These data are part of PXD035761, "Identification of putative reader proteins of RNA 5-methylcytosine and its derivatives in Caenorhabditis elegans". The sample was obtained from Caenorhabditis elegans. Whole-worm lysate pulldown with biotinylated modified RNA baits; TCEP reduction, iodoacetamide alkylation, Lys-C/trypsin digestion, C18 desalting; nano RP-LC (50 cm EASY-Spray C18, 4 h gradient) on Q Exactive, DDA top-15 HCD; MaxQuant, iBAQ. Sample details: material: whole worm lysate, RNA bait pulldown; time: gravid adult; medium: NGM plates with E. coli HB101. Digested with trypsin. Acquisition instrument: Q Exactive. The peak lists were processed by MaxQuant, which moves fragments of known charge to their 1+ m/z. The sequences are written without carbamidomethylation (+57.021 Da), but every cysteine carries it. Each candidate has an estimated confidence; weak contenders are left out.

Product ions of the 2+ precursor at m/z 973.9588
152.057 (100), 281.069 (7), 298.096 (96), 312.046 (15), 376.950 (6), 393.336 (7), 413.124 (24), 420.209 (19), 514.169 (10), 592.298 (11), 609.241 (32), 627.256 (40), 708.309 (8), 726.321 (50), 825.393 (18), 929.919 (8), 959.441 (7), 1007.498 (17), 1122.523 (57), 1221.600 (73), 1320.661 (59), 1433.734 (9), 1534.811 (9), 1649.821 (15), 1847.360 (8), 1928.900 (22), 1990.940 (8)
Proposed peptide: CHDTLVVDTATAAATSGEK
Reliability: 99%
Modifications: only the fixed ones
Formula: C79H131N23O32S
Precursor mass error: -1.1 ppm
Matched intensity: 74%
Protein: Ubiquitin-like protein 1-ribosomal protein eS31 fusion protein (rps-27A, P37165)
Taxon: Caenorhabditis elegans
Measured neutral mass: 1945.903 Da
Order taken from the database: C1-H2, T9-A13, A14-T15, S16-K19
Fragment annotation: 298.096: b2, 413.124: b3, 420.209: y4, 514.169: b4, 592.298: y6, 609.241: b5-H2O, 627.256: b5, 708.309: b6-H2O, 726.321: b6, 825.393: b7, 1007.498: y11, 1122.523: y12, 1221.600: y13, 1320.661: y14, 1433.734: y15, 1534.811: y16, 1649.821: y17